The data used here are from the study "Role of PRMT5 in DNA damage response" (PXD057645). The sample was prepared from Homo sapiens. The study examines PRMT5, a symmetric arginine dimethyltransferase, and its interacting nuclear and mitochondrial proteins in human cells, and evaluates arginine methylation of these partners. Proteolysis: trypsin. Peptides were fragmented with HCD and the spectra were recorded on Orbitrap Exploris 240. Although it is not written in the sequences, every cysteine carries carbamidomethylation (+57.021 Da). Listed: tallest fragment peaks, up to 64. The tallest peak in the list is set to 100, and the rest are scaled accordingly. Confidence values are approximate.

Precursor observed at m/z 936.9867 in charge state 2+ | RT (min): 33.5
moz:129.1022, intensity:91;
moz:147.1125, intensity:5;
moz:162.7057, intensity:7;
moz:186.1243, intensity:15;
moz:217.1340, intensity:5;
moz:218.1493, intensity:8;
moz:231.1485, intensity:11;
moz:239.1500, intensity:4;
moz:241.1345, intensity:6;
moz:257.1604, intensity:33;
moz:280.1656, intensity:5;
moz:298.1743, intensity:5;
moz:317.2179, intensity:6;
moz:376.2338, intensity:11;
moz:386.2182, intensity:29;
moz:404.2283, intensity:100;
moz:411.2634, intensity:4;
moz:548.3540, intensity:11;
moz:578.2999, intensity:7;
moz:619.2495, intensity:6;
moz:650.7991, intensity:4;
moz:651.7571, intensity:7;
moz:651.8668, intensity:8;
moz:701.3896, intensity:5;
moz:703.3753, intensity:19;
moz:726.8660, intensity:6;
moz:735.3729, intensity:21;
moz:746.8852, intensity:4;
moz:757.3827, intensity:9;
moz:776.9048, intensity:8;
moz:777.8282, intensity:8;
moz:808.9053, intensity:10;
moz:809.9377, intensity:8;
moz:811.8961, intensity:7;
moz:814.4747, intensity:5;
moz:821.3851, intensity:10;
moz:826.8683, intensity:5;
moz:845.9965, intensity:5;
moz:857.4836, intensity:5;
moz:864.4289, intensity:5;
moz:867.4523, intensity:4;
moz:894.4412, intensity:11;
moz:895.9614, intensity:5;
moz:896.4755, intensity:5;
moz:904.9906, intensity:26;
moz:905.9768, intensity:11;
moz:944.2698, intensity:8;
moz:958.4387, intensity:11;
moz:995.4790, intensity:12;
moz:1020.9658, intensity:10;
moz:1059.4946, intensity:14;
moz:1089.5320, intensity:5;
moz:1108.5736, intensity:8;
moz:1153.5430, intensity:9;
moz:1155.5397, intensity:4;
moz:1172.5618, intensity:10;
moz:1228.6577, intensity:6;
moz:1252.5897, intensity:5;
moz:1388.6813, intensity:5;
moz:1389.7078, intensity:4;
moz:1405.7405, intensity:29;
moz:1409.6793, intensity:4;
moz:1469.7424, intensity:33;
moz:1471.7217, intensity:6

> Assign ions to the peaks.
y1 147.1125, y2 218.1493, y3 317.2179, y5 578.2999, y7 821.3851, y8 958.4387, y9 1059.4946, y10 1172.5618, y13 1469.7424, y13(2+) 735.3729, y14(2+) 808.9053, b3 257.1604, b4 404.2283, b7 701.3896, b8 814.4747, y1-H2O 129.1022, y7-CH4SO 757.3827, y8-CH4SO 894.4412, y10-CH4SO 1108.5736, y10-NH3 1155.5397, y13-CH4SO 1405.7405, y13-CH4SO(2+) 703.3753, y13-NH3(2+) 726.8660, y14-CH4SO(2+) 776.9048, b3-H2O 239.1500, b4-H2O 386.2182, a4 376.2338, p-CH4SO(2+) 904.9906, int(GK) 186.1243, int(PSL-H2O) 280.1656, int(PSL) 298.1743

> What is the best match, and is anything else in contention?
AGKFPSLLTHNENM[Oxidation]VAK
Chance of being right: 99%